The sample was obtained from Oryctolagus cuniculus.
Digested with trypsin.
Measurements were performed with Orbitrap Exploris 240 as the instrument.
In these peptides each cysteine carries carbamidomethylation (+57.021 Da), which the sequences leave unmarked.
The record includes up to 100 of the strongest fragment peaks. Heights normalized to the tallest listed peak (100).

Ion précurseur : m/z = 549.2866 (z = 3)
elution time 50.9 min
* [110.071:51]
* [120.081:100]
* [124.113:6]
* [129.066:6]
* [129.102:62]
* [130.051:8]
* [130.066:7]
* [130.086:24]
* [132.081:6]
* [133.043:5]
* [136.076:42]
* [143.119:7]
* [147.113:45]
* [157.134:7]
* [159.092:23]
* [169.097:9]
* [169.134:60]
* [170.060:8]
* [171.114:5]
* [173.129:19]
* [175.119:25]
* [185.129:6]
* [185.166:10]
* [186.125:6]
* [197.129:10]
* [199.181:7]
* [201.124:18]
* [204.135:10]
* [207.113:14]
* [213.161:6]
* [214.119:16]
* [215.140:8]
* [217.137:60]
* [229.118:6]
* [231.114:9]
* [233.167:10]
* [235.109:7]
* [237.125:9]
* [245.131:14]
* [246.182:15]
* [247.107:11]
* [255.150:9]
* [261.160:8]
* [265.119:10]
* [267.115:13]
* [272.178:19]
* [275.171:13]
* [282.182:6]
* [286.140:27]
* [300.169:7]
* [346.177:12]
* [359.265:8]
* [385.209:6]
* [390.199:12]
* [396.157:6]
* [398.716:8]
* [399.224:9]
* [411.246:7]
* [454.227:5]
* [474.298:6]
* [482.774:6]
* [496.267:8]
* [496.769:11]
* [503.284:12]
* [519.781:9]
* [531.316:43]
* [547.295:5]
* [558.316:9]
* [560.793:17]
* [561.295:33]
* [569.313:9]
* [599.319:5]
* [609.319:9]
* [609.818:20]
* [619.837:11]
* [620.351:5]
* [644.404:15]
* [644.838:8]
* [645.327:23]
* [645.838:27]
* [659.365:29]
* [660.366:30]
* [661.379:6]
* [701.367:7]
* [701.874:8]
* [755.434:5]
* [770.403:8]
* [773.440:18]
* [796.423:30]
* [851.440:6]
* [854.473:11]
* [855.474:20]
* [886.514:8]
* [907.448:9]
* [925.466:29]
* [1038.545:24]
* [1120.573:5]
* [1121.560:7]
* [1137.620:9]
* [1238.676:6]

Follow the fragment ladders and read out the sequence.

The precursor at m/z 549.2866 with charge 3+ has a neutral mass of 1644.838 Da.

y series from the C-terminal end, starting value H2O + H+ (19.018):
y1 175.119: +156.101 = R
y3 411.246: +236.127 = a mass that would fit H + V
y4 558.316: +147.070 = F
y5 659.365: +101.049 = T
y6 796.423: +137.058 = H
y7 925.466: +129.043 = E
y8 1038.545: +113.079 = L/I
y9 1137.620: +99.075 = V
y10 1238.676: +101.056 = T
Interval from the last y ion to the full peptide (MH+): 407.17 = a stretch of undetermined residues

Result: [407.17]TVLEHTF[236.127]R, incomplete where a mass is shown. Read L as L or I.

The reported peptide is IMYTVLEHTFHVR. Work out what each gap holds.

The gap of 407.17 is IMY, calculated 407.188.
The gap of 236.127 is HV, calculated 236.127.
Its calculated mass is 1644.845 Da, and the precursor gives 1644.838.

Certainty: 99%
Assignments:
| m/z | ion |
|---|---|
| 110.071 | imm. H |
| 120.081 | imm. F |
| 136.076 | imm. Y |
| 175.119 | y1 |
| 217.137 | a2 |
| 245.131 | b2 |
| 390.199 | y6-NH3++ |
| 396.157 | int. MYT |
| 398.716 | y6++ |
| 411.246 | y3 |
| 454.227 | y7-H2O++ |
| 519.781 | y8++ |
| 558.316 | y4 |
| 560.793 | y9-NH3++ |
| 569.313 | y9++ |
| 619.837 | y10++ |
| 659.365 | y5 |
| 701.367 | y11++ |
| 701.874 | y11++ M+1 |
| 796.423 | y6 |
| 907.448 | y7-H2O |
| 925.466 | y7 |
| 1038.545 | y8 |
| 1137.620 | y9 |
| 1238.676 | y10 |
Probable co-eluting peptide: RLEAELAAHEPAIQGVLDAGK (4+, m/z 547.80): y1 147.113, y2 204.135, y3 275.171, y5 503.284, b5 599.319, b8 854.473, b10 1120.573